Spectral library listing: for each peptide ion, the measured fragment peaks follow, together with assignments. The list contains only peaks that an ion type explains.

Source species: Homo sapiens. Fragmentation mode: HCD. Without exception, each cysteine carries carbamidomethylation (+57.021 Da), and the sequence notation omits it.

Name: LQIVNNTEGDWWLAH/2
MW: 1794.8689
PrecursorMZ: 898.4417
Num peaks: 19
110.071 6 immonium H
156.076 19 y1
159.091 3 immonium W
185.164 4 int. IV-CO
213.159 3 int. IV
214.119 5 int. VN
214.155 4 a2
225.122 13 b2-NH3
227.113 13 y2
242.149 100 b2
340.197 9 y3
355.232 41 b3
712.357 9 y5
884.401 15 y7
1013.434 15 y8
1114.485 4 y9
1228.528 5 y10
1325.562 4 y11-NH3
1342.557 9 y11
Confidence: 0.99